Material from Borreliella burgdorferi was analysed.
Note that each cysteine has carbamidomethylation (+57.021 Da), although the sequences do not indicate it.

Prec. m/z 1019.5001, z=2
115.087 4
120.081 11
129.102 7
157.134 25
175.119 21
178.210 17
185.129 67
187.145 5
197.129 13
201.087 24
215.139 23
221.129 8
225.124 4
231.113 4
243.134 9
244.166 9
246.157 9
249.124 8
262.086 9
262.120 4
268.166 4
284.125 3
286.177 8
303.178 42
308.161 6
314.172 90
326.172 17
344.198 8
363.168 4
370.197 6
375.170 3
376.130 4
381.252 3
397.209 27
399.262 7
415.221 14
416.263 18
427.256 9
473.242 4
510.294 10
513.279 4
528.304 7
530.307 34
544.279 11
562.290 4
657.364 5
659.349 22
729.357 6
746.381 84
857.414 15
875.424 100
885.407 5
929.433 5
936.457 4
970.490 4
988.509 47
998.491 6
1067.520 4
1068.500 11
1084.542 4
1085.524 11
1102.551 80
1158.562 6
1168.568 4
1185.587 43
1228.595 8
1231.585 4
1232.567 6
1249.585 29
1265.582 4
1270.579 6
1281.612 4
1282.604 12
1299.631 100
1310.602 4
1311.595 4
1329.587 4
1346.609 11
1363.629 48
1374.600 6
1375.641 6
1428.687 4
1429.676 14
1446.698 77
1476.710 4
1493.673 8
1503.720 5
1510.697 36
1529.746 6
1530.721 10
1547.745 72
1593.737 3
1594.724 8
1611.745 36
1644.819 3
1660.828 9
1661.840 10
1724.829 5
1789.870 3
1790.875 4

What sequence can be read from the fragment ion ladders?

The 2+ precursor at m/z 1019.5001 corresponds to a neutral mass of 2036.986 Da.

y ladder, read from the C-terminal end, beginning with water plus a proton (19.018):
y1 175.119: +156.101 = R
y2 246.157: +71.038 = A
y3 303.178: +57.021 = G
y4 416.263: +113.085 = L/I
y5 530.307: +114.044 = N
y6 659.349: +129.042 = E
y7 746.381: +87.032 = S
y8 875.424: +129.043 = E
y9 988.509: +113.085 = L/I
y10 1102.551: +114.042 = N
y11 1249.585: +147.034 = M(+15.99)
y12 1363.629: +114.044 = N
y13 1510.697: +147.068 = F
y14 1611.745: +101.048 = T
y15 1724.829: +113.084 = L/I
Gap from the last y ion to MH+: 313.16 = residues not identified by this step

b ladder, read from the N-terminal end, beginning with a proton (1.007):
b2 185.129: +184.122 = a gap, perhaps A + L/I
b3 314.172: +129.043 = E
b4 427.256: +113.084 = L/I
b5 528.304: +101.048 = T
b? 936.457: +408.153 = residues not identified by this step

The steps fix [gap 184.122]ELTFNM(ox)NLESENLGAR, where a mass stands for residues that they leave open. Any L could be I.

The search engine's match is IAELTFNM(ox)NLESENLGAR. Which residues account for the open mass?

184.122 = IA (calculated 184.121)
The peptide's calculated mass is 2036.984 Da.

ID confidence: secure, 99%
Peak labels: 175.119 is y1; 246.157 is y2; 303.178 is y3; 416.263 is y4; 530.307 is y5; 659.349 is y6; 746.381 is y7; 875.424 is y8; 988.509 is y9; 1102.551 is y10; 1249.585 is y11; 1363.629 is y12; 1510.697 is y13; 1611.745 is y14; 1724.829 is y15; 185.129 is b2; 314.172 is b3; 427.256 is b4; 528.304 is b5; 936.457 is b8; 513.279 is y5-17; 729.357 is y7-17; 857.414 is y8-18; 970.490 is y9-18; 1084.542 is y10-18; 1085.524 is y10-17; 1185.587 is y11-64; 1231.585 is y11-18; 1232.567 is y11-17; 1299.631 is y12-64; 1346.609 is y12-17; 1446.698 is y13-64; 1493.673 is y13-17; 1547.745 is y14-64; 1593.737 is y14-18; 1594.724 is y14-17; 1660.828 is y15-64; 1789.870 is y16-64; 510.294 is b5-18; 657.364 is b6-18; 157.134 is a2; 286.177 is a3; 399.262 is a4; 187.145 is internal LT-28; 197.129 is internal LT-18; 201.087 is internal AE; 215.139 is internal LT; 221.129 is internal TF-28; 225.124 is internal EL-18; 231.113 is internal TF-18; 243.134 is internal EL; 249.124 is internal TF; 262.086 is internal NM(ox); 262.120 is internal FN; 363.168 is internal TFN; 375.170 is internal M(ox)NL; 376.130 is internal NM(ox)N; 415.221 is internal AELT; 120.081 is Imm-F; 1661.840 is y15-64+i; 1790.875 is y16-64+i